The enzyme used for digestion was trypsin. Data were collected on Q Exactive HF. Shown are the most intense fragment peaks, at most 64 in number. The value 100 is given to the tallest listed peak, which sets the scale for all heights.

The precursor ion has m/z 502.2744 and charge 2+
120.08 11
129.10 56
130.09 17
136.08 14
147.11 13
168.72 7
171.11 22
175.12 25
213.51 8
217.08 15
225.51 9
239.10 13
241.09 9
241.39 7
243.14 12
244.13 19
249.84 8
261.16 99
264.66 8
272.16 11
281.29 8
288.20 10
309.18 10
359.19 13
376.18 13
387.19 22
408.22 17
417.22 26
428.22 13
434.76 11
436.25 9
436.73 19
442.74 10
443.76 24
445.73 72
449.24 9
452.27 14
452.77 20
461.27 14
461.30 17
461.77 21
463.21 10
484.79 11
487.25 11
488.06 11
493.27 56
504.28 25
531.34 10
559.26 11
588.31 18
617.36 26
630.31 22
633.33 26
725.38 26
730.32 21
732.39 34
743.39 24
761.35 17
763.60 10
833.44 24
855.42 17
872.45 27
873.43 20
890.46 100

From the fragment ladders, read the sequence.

The neutral mass of the precursor (m/z 502.2744, 2+) is 1002.534 Da.

y ions read from the C-terminal end; the starting point is water plus a proton (19.018):
y1 147.11: +128.09 = K
y2 261.16: +114.05 = N
y3 376.18: +115.02 = D
y4 504.28: +128.10 = K
y5 617.36: +113.08 = L/I
y6 732.39: +115.03 = D
y7 833.44: +101.05 = T
y8 890.46: +57.02 = G
From the final y ion to the full peptide (MH+): 113.08 = L/I

b ladder, read from the N-terminal end, beginning with a proton (1.007):
b2 171.11: +170.10 = possibly A + V, or G + L/I
b3 272.16: +101.05 = T
b4 387.19: +115.03 = D
b ion 743.39: +356.20 = residues left unassigned
End of the b ladder to MH+ - H2O: 242.14 = possibly E + L/I, or K + N

The peptide that matches is IGTDIKDNK, with a calculated mass of 1002.535 Da. The masses do not tell L from I, so that choice is not read from the ladders.

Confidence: almost certain
Ions assigned:
y1 +K	147.11
y2 +N	261.16
y3 +D	376.18
y4 +K	504.28
y5 +I	617.36
y5²⁺	309.18
y6 +D	732.39
y7 +T	833.44
y7²⁺	417.22
y8 +G	890.46
y8²⁺	445.73
b2 +IG	171.11
b3 +T	272.16
b4 +D	387.19
b7 +IKD	743.39
y1-H2O	129.10
y1-NH3	130.09
y2-H2O	243.14
y2-NH3	244.13
y4-NH3	487.25
y7-H2O²⁺	408.22
y8-H2O	872.45
y8-NH3	873.43
y8-H2O²⁺	436.73
b7-H2O	725.38
a4	359.19
p-H2O²⁺	493.27
int. TD	217.08